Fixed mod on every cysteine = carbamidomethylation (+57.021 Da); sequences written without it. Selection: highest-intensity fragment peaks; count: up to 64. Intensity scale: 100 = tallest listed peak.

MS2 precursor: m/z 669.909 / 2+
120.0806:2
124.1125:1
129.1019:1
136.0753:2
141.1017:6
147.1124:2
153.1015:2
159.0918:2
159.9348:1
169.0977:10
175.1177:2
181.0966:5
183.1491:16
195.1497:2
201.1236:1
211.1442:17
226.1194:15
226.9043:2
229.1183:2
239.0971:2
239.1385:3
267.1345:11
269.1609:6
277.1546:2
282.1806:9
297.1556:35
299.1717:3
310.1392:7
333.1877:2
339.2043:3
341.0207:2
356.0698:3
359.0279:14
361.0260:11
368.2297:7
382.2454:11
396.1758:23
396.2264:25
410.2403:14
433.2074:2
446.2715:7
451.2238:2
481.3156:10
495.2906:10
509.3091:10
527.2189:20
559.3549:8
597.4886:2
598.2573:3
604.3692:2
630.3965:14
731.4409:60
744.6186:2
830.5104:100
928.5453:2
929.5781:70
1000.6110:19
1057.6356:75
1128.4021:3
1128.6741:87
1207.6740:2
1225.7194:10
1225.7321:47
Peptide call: LPAGAVVTALITGR
Confidence in the match: firm, 99%
Bond coverage: 12 of 13 | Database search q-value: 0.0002 | From protein: Gephyrin (LOC113502955, A0A7E5WIB2) | Protein positions: 597-610 | Organism: Trichoplusia ni | Observed mass: 1337.803 Da
Peak identities: [(830.5104, "y8"), (1128.6741, "y12"), (1057.6356, "y11"), (929.5781, "y9"), (731.4409, "y7"), (1225.7321, "y13"), (297.1556, "int PAGA"), (396.2264, "int PAGAV"), (1000.6110, "y10"), (211.1442, "b2"), (183.1491, "a2"), (226.1194, "int PAG"), (410.2403, "b5"), (630.3965, "y6"), (382.2454, "a5"), (481.3156, "a6"), (509.3091, "b6"), (169.0977, "int PA"), (495.2906, "int PAGAVV"), (282.1806, "b3"), (559.3549, "y5"), (446.2715, "y4"), (141.1017, "int PA-CO"), (299.1717, "int AGAV"), (339.2043, "b4"), (333.1877, "y3"), (175.1177, "y1"), (201.1236, "int VT")]

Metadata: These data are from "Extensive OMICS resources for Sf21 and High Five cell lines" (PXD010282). Species listed for the study: Spodoptera frugiperda and Trichoplusia ni. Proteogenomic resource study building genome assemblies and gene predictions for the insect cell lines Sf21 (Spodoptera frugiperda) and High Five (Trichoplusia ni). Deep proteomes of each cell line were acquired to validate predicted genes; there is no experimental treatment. Conditions of this sample: strain: High Five; material: cells; extract: tryptic peptides, high pH reversed-phase prefractionated; method: MaxQuant Andromeda peak list, HCD FTMS. Proteins were digested with trypsin. Note that fragments of known charge are reported as if singly charged.